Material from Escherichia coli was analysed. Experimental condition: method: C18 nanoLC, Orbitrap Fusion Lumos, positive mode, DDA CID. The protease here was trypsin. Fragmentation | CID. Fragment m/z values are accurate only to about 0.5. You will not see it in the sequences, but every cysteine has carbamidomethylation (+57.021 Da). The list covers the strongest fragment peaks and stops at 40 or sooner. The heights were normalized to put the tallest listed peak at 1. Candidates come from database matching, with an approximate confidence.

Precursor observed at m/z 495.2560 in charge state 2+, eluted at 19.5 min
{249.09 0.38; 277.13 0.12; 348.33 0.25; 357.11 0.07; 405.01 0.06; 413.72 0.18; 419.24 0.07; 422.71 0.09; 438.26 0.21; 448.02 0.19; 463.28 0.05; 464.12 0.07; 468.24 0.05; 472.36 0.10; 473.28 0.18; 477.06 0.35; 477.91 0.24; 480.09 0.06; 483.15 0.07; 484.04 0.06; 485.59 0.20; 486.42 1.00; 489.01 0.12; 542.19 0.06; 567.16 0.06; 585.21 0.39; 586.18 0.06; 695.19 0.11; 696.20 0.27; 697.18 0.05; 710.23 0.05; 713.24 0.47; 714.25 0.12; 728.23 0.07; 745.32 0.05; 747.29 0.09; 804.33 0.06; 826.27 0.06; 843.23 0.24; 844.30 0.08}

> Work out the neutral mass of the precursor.
Take the m/z, subtract 1.00728, multiply what remains by 2, and you get 988.497 Da.

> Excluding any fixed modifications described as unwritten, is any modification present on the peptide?
No reportable modification.

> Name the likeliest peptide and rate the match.
YLQHSVDK
Posterior probability: 99%

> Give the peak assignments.
448.02 -> y4 | 585.21 -> y5 | 713.24 -> y6 | 357.11 -> y6^2+ | 277.13 -> b2 | 405.01 -> b3 | 542.19 -> b4 | 728.23 -> b6 | 843.23 -> b7 | 567.16 -> y5-H2O | 695.19 -> y6-H2O | 696.20 -> y6-NH3 | 710.23 -> b6-H2O | 249.09 -> a2 | 486.42 -> parent-H2O^2+ | 586.18 -> y5 M+1 | 697.18 -> y6-NH3 M+1 | 714.25 -> y6 M+1 | 844.30 -> b7 M+1